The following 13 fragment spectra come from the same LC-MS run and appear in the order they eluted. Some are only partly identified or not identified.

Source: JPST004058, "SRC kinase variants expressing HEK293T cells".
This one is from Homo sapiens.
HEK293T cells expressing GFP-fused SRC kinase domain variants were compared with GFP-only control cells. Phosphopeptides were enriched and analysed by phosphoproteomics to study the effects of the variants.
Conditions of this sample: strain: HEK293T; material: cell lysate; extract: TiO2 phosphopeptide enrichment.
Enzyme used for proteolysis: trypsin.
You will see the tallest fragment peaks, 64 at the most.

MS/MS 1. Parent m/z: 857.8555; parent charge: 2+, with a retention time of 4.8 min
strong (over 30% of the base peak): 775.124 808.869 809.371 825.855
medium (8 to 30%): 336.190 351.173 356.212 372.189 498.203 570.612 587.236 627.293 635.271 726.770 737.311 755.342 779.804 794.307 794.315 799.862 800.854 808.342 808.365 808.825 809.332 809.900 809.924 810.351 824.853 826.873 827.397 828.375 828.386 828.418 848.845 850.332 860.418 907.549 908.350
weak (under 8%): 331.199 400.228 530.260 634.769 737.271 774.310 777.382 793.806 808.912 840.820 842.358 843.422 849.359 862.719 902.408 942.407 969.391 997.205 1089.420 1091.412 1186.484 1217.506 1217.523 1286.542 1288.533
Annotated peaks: 331.199: y3 +PSK, 498.203: y4 +S(+79.97), 755.342: y6 +EK, 779.804: y13 2+, 774.310: b6, 1089.420: b9 +GEE, 1217.506: b10 +K, 843.422: y8-H3PO4, 1286.542: b11-H3PO4, 808.869: precursor-H3PO4 2+, 825.855: precursor-CH4SO 2+, 848.845: precursor-H2O 2+, 809.371: precursor-H3PO4 2+ isotope
Candidate peptides:
  RPM(+15.99)EEDGEEKS(+79.97)PSK: 85%
Theoretical neutral mass: 1713.6917 Da; Intensity explained: 38%; Bond coverage: 6 of 13; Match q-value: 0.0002

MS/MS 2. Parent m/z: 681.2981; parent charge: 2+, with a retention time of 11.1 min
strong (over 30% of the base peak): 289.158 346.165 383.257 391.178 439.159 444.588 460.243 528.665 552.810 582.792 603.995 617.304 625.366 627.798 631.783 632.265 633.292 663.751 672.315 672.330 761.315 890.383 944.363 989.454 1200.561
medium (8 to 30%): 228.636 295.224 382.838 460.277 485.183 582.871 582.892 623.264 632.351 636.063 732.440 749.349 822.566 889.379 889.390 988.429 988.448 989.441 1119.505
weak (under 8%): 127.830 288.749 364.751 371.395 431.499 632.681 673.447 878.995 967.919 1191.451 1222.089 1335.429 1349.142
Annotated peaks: 289.158: y2 +NR, 761.315: y6, 889.379: y7 +Q, 988.448: y8 +V, 1119.505: y9 +M
Candidate peptides:
  NQMVQNENDNR: 90%
Theoretical neutral mass: 1360.5790 Da; Intensity explained: 9%; Bond coverage: 5 of 10; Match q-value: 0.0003

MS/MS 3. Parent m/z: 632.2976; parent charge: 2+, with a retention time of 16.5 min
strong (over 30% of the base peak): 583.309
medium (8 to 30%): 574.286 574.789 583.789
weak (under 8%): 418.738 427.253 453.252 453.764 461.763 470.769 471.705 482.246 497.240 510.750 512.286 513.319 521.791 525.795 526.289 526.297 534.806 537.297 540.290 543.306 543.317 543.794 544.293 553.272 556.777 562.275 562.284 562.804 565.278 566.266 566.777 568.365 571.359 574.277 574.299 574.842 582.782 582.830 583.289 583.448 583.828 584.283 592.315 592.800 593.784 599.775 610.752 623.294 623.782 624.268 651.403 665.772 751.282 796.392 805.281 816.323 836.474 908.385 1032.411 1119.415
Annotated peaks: 513.319: y5, 427.253: y8 2+ +PSR, 510.750: y9 2+ +S(+79.97), 574.789: y10 2+ +Q, 751.282: b6, 836.474: y8-NH3, 418.738: y8-NH3 2+, 461.763: y9-H3PO4 2+, 525.795: y10-H3PO4 2+, 566.266: y10-NH3 2+, 805.281: b7-NH3, 583.309: precursor-H3PO4 2+, 623.294: precursor-H2O 2+, 623.782: precursor-NH3 2+
Candidate peptides:
  DQS(+79.97)PSRAPGLR: 90%
Theoretical neutral mass: 1262.5769 Da; Intensity explained: 51%; Bond coverage: 4 of 10

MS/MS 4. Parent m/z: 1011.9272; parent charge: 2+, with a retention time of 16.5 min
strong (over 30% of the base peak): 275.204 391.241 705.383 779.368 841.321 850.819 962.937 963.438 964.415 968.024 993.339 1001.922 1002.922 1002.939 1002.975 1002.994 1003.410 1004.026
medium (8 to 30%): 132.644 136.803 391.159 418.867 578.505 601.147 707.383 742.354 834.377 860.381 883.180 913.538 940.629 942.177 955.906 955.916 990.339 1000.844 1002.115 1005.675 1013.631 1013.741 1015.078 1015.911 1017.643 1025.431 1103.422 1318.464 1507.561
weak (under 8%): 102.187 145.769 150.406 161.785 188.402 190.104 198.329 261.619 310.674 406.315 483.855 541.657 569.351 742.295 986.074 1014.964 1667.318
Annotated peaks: 275.204: y2 +KK, 705.383: y6, 1507.561: y14, 841.321: y16 2+ +SS, 834.377: b9, 1318.464: b13, 962.937: precursor-H3PO4 2+, 1002.922: precursor-H2O 2+, 1003.410: precursor-NH3 2+
Candidate peptides:
  ELVSSSSSGSDS(+79.97)DSEVDKK: 35%
  ELVSSSSSGS(+79.97)DSDSEVDKK: 25%
  ELVSSSS(+79.97)SGSDSDSEVDKK: 10%
  ELVSSSSS(+79.97)GSDSDSEVDKK: 10%

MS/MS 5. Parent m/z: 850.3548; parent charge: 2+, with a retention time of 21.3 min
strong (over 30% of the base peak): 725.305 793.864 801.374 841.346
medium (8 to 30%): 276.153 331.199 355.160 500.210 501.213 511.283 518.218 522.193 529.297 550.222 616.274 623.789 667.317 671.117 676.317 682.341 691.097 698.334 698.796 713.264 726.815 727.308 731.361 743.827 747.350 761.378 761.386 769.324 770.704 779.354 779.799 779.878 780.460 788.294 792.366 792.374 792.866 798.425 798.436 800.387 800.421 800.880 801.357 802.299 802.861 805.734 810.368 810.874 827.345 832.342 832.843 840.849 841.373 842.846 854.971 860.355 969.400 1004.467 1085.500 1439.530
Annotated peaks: 331.199: y3 +SPK, 529.297: y5 +PT, 725.305: y12 2+, 841.346: b7, 511.283: y5-H2O, 761.386: y7-H3PO4, 676.317: y12-H3PO4 2+, 518.218: b5-H3PO4, 1439.530: b12-NH3, 801.374: precursor-H3PO4 2+
Candidate peptides:
  YSPTS(+79.97)PKYS(+79.97)PTSPK: 40%
  YSPTSPKY(+79.97)S(+79.97)PTSPK: 40%
  YSPT(+79.97)SPKYS(+79.97)PTSPK: 5%

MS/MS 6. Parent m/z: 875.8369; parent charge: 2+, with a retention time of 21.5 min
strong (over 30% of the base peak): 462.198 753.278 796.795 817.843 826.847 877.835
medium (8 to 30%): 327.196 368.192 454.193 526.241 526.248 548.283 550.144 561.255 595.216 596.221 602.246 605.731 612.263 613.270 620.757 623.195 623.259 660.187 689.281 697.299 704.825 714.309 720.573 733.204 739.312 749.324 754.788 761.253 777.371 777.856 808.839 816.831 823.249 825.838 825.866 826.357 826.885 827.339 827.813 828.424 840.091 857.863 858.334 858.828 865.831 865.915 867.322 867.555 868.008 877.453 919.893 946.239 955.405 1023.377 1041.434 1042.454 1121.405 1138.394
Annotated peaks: 526.241: y4, 613.270: y5 +S, 1041.434: y9, 753.278: y13 2+, 796.795: y14 2+ +S, 1023.377: b10, 1138.394: b11 +D, 612.263: b7-H3PO4, 826.847: precursor-H3PO4 2+, 867.322: precursor-NH3 2+
Candidate peptides:
  ASSPAES(+79.97)SPEDSGYMR: 60%
  ASSPAESS(+79.97)PEDSGYMR: 25%

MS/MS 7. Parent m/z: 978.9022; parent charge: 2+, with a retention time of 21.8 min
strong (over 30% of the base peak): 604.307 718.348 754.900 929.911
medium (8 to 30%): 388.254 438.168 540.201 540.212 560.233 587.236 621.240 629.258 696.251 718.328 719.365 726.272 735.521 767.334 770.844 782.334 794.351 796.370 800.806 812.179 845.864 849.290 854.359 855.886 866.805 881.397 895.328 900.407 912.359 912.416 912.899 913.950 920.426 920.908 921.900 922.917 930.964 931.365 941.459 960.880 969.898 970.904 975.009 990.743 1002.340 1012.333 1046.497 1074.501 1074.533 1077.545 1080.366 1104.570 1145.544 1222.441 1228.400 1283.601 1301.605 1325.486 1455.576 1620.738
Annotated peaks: 604.307: y5, 718.348: y6 +N, 1074.533: y9 +EQV, 1145.544: y10 +A, 1012.333: b9, 1301.605: y12-H3PO4, 540.212: b5-H2O, 1222.441: b11-NH3, 929.911: precursor-H3PO4 2+, 969.898: precursor-H2O 2+
Candidate peptides:
  YSSGYSS(+79.97)AEQVNQDVSR: 35%
  YSSGYS(+79.97)SAEQVNQDVSR: 25%
  YSS(+79.97)GYSSAEQVNQDVSR: 10%
  YS(+79.97)SGYSSAEQVNQDVSR: 10%

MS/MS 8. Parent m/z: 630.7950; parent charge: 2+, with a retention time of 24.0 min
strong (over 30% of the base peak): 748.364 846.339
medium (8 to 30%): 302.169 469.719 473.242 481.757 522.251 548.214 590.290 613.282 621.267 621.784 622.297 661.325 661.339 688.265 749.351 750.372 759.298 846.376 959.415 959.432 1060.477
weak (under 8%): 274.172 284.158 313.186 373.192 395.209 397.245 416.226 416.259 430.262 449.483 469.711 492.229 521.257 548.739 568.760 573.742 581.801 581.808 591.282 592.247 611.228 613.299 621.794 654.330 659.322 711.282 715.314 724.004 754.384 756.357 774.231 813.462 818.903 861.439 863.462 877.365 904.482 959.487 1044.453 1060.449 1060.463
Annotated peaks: 688.265: y6, 759.298: y7 +A, 846.339: y8 +S, 959.415: y9 +I, 1060.463: y10 +T, 302.169: b3 +SLT, 590.290: y6-H3PO4, 661.325: y7-H3PO4, 748.364: y8-H3PO4, 861.439: y9-H3PO4, 284.158: b3-H2O, 397.245: b4-H2O, 274.172: a3, 581.808: precursor-H3PO4 2+, 621.794: precursor-H2O 2+
Candidate peptides:
  SLTISAS(+79.97)GSTTR: 45%
  SLTISASGS(+79.97)TTR: 25%
  SLTISASGST(+79.97)TR: 10%
  SLTISASGSTT(+79.97)R: 10%

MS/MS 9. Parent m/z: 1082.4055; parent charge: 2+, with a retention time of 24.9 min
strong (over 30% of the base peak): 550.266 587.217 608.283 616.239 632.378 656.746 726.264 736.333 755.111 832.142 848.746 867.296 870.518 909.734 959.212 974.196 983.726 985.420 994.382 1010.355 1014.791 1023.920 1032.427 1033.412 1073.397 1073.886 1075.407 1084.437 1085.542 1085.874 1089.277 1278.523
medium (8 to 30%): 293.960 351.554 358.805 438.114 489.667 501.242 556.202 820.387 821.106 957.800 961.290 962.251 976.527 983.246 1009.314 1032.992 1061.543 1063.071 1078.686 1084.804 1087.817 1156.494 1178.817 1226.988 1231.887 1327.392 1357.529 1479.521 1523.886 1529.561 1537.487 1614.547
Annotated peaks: 550.266: y5, 736.333: y7 +EG, 1156.494: y11, 1614.547: b14, 1033.412: precursor-H3PO4 2+, 1073.397: precursor-H2O 2+, 1073.886: precursor-NH3 2+
Candidate peptides:
  RVS(+79.97)SSES(+79.97)DFSDAEGGMQSK: 15%
  RVSS(+79.97)SES(+79.97)DFSDAEGGMQSK: 15%
  RVSSS(+79.97)ES(+79.97)DFSDAEGGMQSK: 10%

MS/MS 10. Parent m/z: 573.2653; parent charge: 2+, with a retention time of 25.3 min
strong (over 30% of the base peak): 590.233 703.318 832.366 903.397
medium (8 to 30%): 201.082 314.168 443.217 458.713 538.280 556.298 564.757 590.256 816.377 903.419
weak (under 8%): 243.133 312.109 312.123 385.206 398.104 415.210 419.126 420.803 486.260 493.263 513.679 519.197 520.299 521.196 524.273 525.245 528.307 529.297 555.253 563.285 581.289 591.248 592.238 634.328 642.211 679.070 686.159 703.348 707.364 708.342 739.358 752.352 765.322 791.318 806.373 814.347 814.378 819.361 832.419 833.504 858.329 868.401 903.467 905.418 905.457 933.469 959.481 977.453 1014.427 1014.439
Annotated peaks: 519.197: y3 +TY(+79.97)R, 590.233: y4 +A, 703.318: y5 +I, 832.366: y6 +E, 903.397: y7 +A, 243.133: b2 +LE, 314.168: b3 +A, 443.217: b4 +E, 556.298: b5 +I, 814.347: y6-H2O, 1014.427: y8-H2O, 538.280: b5-H2O, 528.307: a5, 524.273: precursor-H3PO4 2+, 564.757: precursor-NH3 2+, 385.206: int. AEIA
Candidate peptides:
  LEAEIATY(+79.97)R: 99%
Theoretical neutral mass: 1144.5166 Da; Intensity explained: 58%; Bond coverage: 5 of 8

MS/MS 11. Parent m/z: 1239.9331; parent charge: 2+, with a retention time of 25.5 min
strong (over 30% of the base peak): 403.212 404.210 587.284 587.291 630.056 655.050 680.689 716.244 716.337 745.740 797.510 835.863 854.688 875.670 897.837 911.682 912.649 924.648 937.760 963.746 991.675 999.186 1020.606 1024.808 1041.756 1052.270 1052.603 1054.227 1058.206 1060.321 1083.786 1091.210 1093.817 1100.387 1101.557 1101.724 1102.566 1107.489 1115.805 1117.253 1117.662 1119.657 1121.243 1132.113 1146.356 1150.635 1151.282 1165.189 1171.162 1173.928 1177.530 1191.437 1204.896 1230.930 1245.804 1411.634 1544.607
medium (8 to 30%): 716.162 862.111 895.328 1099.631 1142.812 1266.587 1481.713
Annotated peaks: 403.212: y3 +PMR, 587.291: y5 +PS, 716.337: y6 +E, 716.162: b6, 1177.530: y11-H3PO4, 1544.607: y15-NH3, 1230.930: precursor-H2O 2+
Candidate peptides:
  EDS(+79.97)C(+57.02)SGSDAGSAAGS(+79.97)TYEPSPMR: 15%
  EDSC(+57.02)S(+79.97)GSDAGSAAGS(+79.97)TYEPSPMR: 10%
  EDSC(+57.02)SGS(+79.97)DAGSAAGS(+79.97)TYEPSPMR: 5%
  EDS(+79.97)C(+57.02)SGSDAGSAAGST(+79.97)YEPSPMR: 5%

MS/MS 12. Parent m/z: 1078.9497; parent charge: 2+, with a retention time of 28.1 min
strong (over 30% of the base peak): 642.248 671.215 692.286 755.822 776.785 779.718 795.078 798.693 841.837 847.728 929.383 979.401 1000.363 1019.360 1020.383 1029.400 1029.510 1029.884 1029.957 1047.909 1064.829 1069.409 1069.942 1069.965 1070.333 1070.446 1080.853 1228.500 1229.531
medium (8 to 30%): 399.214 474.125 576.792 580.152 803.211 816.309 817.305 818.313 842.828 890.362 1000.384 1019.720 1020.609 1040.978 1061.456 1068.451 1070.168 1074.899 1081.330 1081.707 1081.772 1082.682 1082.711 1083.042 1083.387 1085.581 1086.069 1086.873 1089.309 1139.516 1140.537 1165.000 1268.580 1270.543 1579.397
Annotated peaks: 399.214: y3 +SHR, 816.309: y6 +SS(+79.97)Y, 929.383: y7 +L, 1139.516: y9 +PI, 755.822: y11 2+ +Y(+79.97)Q, 1228.500: b10, 1000.363: b8-H2O, 1029.957: precursor-H3PO4 2+, 1069.942: precursor-H2O 2+, 1070.446: precursor-NH3 2+, 474.125: int. TEY(+79.97), 817.305: y6 isotope
Candidate peptides:
  LSDTTEY(+79.97)QPILSS(+79.97)YSHR: 15%
  LS(+79.97)DTTEYQPILSSY(+79.97)SHR: 15%
  LSDTTEY(+79.97)QPILSSY(+79.97)SHR: 15%
  LSDTTEY(+79.97)QPILS(+79.97)SYSHR: 10%

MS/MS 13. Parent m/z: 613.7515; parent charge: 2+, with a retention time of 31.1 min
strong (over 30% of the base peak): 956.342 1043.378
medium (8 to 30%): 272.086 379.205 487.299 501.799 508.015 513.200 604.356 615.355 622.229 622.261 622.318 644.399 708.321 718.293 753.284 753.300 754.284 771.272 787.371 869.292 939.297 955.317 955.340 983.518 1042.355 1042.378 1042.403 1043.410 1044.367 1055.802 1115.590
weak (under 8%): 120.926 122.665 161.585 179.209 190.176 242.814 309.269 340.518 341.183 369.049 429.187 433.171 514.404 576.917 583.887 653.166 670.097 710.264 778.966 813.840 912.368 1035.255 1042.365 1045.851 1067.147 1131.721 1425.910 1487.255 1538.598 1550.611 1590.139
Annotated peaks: 379.205: y3 +FGR, 622.229: y4 +Y(+79.97), 753.284: y5 +M, 955.340: y7 +SD, 1042.365: y8 +S, 341.183: b4-H2O
Candidate peptides:
  AISSDMY(+79.97)FGR: 90%
Theoretical neutral mass: 1225.4839 Da; Intensity explained: 10%; Bond coverage: 5 of 9; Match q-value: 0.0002